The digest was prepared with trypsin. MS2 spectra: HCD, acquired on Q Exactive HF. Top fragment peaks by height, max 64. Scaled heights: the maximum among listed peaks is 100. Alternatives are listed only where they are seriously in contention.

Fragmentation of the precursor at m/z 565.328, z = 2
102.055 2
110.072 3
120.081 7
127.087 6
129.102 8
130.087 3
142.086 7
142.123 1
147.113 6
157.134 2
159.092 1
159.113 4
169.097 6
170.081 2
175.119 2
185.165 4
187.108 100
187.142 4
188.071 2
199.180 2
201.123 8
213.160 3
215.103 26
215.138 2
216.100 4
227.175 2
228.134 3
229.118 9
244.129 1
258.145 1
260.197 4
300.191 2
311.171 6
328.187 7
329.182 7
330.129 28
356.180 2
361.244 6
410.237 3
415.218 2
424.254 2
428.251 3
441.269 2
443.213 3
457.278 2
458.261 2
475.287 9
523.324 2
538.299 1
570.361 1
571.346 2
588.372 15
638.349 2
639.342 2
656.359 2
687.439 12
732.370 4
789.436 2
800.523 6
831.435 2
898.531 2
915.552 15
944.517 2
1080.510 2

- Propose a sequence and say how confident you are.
  DVDLVLNTIK, 0.99

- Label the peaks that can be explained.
  147.11 [y1+]; 260.20 [y2+]; 361.24 [y3+]; 475.29 [y4+]; 588.37 [y5+]; 687.44 [y6+]; 800.52 [y7+]; 915.55 [y8+]; 215.10 [b2+]; 330.13 [b3+]; 443.21 [b4+]; 129.10 [y1-H2O+]; 130.09 [y1-NH3+]; 457.28 [y4-H2O+]; 458.26 [y4-NH3+]; 570.36 [y5-H2O+]; 571.35 [y5-NH3+]; 898.53 [y8-NH3+]; 187.11 [a2+]; 415.22 [a4+]; 185.17 [internal LV-CO]; 187.14 [internal TI-CO]; 201.12 [internal DL-CO]; 213.16 [internal LV]; 215.14 [internal TI]; 228.13 [internal LN]; 229.12 [internal DL]; 311.17 [internal LNT-H2O]; 328.19 [internal VDL]; 329.18 [internal LNT]; 428.25 [internal VLNT]; 441.27 [internal DLVL]

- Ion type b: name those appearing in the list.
  b2, b3 and b4.

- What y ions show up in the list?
  y1, y2, y3, y4, y5, y6, y7 and y8.

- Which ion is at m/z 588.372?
  m/z 588.372 corresponds to y5+, i.e. the last 5 residues (LNTIK), charge 1+.

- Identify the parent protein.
  Dynein beta chain, flagellar outer arm (ODA4, Q39565), residues 807 to 816 (shared; other genes: 1).